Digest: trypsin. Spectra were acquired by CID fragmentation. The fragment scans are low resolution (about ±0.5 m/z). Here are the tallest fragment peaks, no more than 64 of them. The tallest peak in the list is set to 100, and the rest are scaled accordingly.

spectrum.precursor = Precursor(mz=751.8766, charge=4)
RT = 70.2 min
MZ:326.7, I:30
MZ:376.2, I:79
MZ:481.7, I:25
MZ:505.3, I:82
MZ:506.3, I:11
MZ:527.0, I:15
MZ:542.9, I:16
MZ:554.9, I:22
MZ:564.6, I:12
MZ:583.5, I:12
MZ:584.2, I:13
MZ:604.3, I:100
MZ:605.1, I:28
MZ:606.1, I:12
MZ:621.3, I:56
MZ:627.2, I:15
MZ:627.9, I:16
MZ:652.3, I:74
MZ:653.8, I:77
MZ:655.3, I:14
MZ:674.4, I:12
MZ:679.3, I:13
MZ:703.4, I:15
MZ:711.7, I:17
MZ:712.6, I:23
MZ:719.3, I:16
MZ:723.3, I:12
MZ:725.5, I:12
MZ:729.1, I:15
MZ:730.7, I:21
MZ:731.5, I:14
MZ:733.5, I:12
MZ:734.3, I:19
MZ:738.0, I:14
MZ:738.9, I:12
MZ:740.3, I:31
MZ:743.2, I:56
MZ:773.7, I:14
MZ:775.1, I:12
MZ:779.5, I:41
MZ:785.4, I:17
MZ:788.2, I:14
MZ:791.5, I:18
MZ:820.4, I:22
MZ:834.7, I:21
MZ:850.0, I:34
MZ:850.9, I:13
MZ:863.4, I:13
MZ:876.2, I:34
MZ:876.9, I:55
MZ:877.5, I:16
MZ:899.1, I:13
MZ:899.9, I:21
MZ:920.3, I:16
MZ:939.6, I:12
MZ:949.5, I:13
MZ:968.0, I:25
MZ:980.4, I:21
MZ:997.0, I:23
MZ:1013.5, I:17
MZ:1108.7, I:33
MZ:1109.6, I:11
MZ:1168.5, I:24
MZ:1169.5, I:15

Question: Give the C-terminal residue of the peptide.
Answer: Residue: lysine (K).

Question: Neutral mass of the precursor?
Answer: Subtract 1.00728 from the m/z and multiply the result by 4: 3003.477 Da.

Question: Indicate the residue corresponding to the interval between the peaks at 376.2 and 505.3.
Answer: Gap: 129.1 | Match: glutamate (E) | Residue mass: 129.0

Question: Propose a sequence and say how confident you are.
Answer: (+229.16)-GDYNDSVQVVDC(+57.02)GLSLNDTAFEK(+229.16) (prob. 0.99)

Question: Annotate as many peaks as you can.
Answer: 326.7 (y3 2+) | 376.2 (y1) | 505.3 (y2) | 506.3 (y2 M+1) | 604.3 (b9 2+) | 652.3 (y3) | 653.8 (b10 2+) | 679.3 (b4) | 712.6 (y11 2+) | 723.3 (y4) | 791.5 (b12 2+) | 820.4 (b13 2+) | 850.0 (y13 2+) | 876.9 (b14 2+) | 899.9 (y14 2+) | 980.4 (b7)